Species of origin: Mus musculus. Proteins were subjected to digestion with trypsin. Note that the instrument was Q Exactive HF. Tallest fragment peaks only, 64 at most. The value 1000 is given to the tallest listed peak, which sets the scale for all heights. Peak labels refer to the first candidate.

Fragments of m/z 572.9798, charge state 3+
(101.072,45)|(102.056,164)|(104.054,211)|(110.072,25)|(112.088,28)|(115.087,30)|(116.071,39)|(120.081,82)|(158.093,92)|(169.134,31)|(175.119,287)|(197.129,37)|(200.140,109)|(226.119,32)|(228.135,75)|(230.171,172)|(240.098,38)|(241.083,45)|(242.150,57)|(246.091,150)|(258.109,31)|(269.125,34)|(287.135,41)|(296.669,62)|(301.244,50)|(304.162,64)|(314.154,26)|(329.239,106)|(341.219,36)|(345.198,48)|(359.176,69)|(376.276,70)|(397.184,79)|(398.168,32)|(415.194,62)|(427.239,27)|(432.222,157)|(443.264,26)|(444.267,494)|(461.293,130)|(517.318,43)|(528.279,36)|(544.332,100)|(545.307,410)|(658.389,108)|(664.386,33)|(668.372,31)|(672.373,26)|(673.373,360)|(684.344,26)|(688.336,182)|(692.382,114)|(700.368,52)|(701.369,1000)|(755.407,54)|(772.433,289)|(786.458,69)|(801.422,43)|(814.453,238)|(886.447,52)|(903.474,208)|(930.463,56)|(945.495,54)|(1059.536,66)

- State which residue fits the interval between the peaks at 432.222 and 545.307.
  The residue mass of leucine or isoleucine (L/I) is 113.084, which matches the gap of 113.085.

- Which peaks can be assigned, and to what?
  175.119 y1
304.162 y2
432.222 y3
545.307 y4
658.389 y5
772.433 y6
903.474 y7
329.239 b1
444.267 b2
701.369 b4
814.453 b5
945.495 b6
1059.536 b7
158.093 y1-NH3
287.135 y2-NH3
415.194 y3-NH3
528.279 y4-NH3
755.407 y6-NH3
886.447 y7-NH3
684.344 b4-NH3
301.244 a1
544.332 a3
673.373 a4
786.458 a5
200.140 int NI-CO
228.135 int NI
240.098 int QE-H2O
242.150 int IQ
246.091 int MN
258.109 int QE
341.219 int NII
359.176 int IMN
101.072 imm(Q)
102.056 imm(E)
104.054 imm(M)
112.088 imm(R-NH3)
230.171 tag ion

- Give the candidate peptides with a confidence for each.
  [+229.1629]-VDQEIMNIIQER 99%

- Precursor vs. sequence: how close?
  Expected m/z 572.9766; deviation +5.6 ppm.

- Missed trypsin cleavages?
  None present.